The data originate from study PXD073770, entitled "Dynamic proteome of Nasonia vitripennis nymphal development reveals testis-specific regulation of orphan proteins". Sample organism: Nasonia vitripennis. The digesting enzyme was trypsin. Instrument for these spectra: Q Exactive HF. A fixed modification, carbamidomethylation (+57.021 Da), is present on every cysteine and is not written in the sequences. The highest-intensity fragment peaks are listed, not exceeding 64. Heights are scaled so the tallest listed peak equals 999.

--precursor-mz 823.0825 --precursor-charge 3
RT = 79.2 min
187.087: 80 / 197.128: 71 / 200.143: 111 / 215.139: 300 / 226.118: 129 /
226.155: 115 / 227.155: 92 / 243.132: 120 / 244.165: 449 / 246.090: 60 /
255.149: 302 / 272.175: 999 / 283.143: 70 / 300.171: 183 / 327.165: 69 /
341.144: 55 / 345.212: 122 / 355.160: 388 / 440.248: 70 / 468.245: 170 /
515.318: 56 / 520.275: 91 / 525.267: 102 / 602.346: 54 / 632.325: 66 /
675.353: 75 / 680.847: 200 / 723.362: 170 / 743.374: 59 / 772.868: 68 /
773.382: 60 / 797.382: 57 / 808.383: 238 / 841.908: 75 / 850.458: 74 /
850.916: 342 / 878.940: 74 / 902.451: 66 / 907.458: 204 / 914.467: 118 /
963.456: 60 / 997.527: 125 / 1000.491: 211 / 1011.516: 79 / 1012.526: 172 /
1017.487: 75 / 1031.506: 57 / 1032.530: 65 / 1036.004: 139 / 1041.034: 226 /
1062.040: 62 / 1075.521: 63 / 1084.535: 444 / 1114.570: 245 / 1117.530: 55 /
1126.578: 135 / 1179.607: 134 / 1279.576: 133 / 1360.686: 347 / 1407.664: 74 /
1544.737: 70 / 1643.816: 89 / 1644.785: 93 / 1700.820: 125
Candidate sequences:
* WIPAGEIGPGEPHEFTFSGLTPK	firm, 99%
Modifications: none; Chemical formula: C116H167N27O33; Calculated mass: 2466.2220 Da; Intensity explained: 65%; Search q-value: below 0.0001; Neutral mass: 2466.226 Da; Residues the ladder does not order: W1-I2, G5-E6, P9-E11, T16-F17, G19-L20, P22-K23
What each peak is: {"197.13": "LT-H2O internal", "215.14": "LT internal", "226.12": "PAG internal", "226.16": "y2-H2O+", "243.13": "EI internal", "244.17": "y2+", "272.18": "a2+", "300.17": "b2+", "341.14": "GPGE internal", "345.21": "y3+", "355.16": "PAGE internal", "468.25": "PAGEI internal", "515.32": "y5+", "525.27": "PAGEIG internal", "602.35": "y6+", "632.33": "y11++", "680.85": "y12++", "723.36": "y21+++", "841.91": "y16-H2O++", "850.46": "y8+", "850.92": "y16++", "907.46": "y17++", "963.46": "y18-NH3++", "997.53": "y9+", "1000.49": "y19++", "1036.00": "y20++", "1075.52": "y21-H2O++", "1084.54": "y21++", "1126.58": "y10+", "1360.69": "y12+", "1643.82": "y15+", "1700.82": "y16+"}